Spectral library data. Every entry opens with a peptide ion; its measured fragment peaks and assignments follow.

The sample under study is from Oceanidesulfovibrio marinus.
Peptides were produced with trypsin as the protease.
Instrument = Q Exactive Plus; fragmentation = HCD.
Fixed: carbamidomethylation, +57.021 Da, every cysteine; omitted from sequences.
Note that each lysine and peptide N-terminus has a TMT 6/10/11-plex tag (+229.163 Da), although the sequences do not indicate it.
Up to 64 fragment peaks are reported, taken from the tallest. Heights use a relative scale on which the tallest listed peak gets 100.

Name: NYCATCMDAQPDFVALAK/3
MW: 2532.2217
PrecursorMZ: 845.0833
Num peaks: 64
101.071 7 Q immonium
104.053 15 M immonium
120.081 8 F immonium
133.043 16 C(cam) immonium
159.076 6 internal-DA-CO
185.092 6 internal-PD-CO
187.071 10 internal-DA
200.103 8 internal-AQ
213.087 47 internal-PD
219.149 5 internal-FV-CO
230.170 13 intact tag
247.074 8 internal-MD
247.143 4 internal-FV
262.085 8 internal-TC
292.078 5 internal-CM
315.129 4 internal-DAQ
318.111 6 internal-MDA
324.119 4
324.170 7
332.160 14
344.213 7 b1
360.155 56 internal-PDF
369.675 6
376.275 69 y1
407.104 29 internal-CMD
411.194 18
413.217 6
419.707 6
420.199 9
431.228 16
445.704 14
447.312 100 y2
459.223 17 internal-PDFV
478.141 4 internal-CMDA
491.209 17
500.214 4
502.265 9
507.276 10 b2
508.153 10 internal-TCMD
530.260 15 internal-PDFVA
545.328 9 y8++
560.396 59 y3
579.188 5
600.352 6 y9-H2O++
614.243 13
631.433 100 y4
643.343 5 internal-PDFVAL
658.768 4
667.307 19 b3
730.501 24 y5
738.343 33 b4
821.381 8 b5-H2O
839.391 37 b5
877.570 12 y6
908.412 7
992.597 5 y7
999.421 24 b6
1089.649 67 y8
1130.461 9 b7
1245.489 20 b8
1316.527 16 b9
1333.552 5
1416.590 5 a10
1444.585 37 b10
Match confidence: secure

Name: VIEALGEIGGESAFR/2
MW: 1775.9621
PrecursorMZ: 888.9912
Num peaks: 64
110.071 8
120.081 15 F immonium
136.075 11
156.076 7
158.092 8 y1-NH3
175.119 26 y1
175.156 6
176.159 8
186.087 7
222.386 8
227.102 6
230.170 100 intact tag
244.091 6 internal-GGE
248.180 16
301.243 22 a1
310.138 6
315.259 10
317.201 11
329.238 45 b1
343.253 32
352.160 6
370.171 7
376.275 71
414.290 28
430.285 16
441.210 7
442.322 24 b2
450.229 8
463.307 35
480.255 15 y4
527.374 25
547.343 16
571.364 24 b3
576.391 83
577.353 28
584.396 13
642.402 16 b4
685.443 15
691.418 15
707.383 9
707.886 11
710.407 43
723.342 8 y7
730.371 11
730.872 12
740.418 10
755.481 13 b5
775.392 46
836.424 9 y8
868.170 26
868.507 28
868.839 11
871.513 32
874.442 7
879.983 10 p-H2O++
941.548 13 b7
1019.538 26
1022.484 15 y10
1054.633 7 b8
1135.571 9 y11
1206.611 13 y12
1335.653 10 y13
1448.732 17 y14
1619.840 13
Match confidence: secure

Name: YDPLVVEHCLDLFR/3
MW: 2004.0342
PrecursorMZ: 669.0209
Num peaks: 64
102.055 15 E immonium
110.072 96 H immonium
120.081 18 F immonium
136.076 14 Y immonium
175.119 38 y1
183.149 10 internal-PL-CO
211.144 11 internal-PL
229.118 9 internal-VE
230.170 20 intact tag
248.180 8
249.098 9 internal-EH-H2O
267.109 12 internal-EH
269.124 8
298.096 12 internal-HC
305.160 7 y2-NH3
310.212 8 internal-PLV
322.187 9 y2
326.170 10 internal-DPL
359.028 7
359.702 10
361.025 10
376.275 29
389.149 7 internal-CLD
393.233 8 b1
409.237 17
435.271 56 y3
480.739 56 y7++
508.260 100 b2
513.268 7
526.207 7 internal-VEHC
536.255 15 y8-H2O++
545.261 7 y8++
546.339 8
550.298 20 y4
562.355 8
573.363 23
591.821 11 b8++
594.795 14 y9++
605.314 40 b3
610.343 18
626.344 7
633.407 9
644.328 7 y10++
657.840 7
663.386 28 y5
671.837 8 b9++
672.336 8 b9++ M+1
690.403 13 a4
716.393 7
718.397 99 b4
748.407 10
749.398 14 y12++
785.892 22 b11++
789.472 11 a5
817.466 79 b5
823.413 73 y6
842.436 7 b12++
898.527 16 b6-H2O
916.538 21 b6
960.472 54 y7
1045.577 34 b7
1071.508 7 y8-H2O
1089.515 33 y8
1188.583 26 y9
Match confidence: secure

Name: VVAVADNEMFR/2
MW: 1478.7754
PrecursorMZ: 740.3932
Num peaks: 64
102.055 17 E immonium
110.071 28
120.081 22 F immonium
133.043 12
136.076 26
149.044 8
158.092 9 y1-NH3
167.055 16
175.119 65 y1
176.159 10
197.128 21
201.087 23
225.123 27
230.170 100 intact tag
239.095 10
248.181 34
288.203 13
299.061 50
301.243 34 a1
329.238 68 b1
354.165 63
355.069 10
359.028 32
375.133 12 internal-NEM
376.275 32
415.035 10
425.202 48
428.306 30 b2
433.297 12
444.265 10
453.228 9 y3
470.202 10
473.327 8
499.344 24 b3
515.302 21
518.294 10
524.271 10
577.354 19
590.406 9
598.412 23 b4
600.390 9
627.371 11
628.386 71
641.383 13
643.395 9
669.448 14 b5
670.434 15
696.312 73 y5
708.423 57
709.396 25
719.389 17
732.381 14
784.477 34 b6
811.337 12 y6
865.372 11
882.379 12 y7
893.333 10
978.459 9
993.537 11
1052.483 15 y9
1151.552 22 y10
1321.706 13
1322.693 13
1323.673 16
Match confidence: secure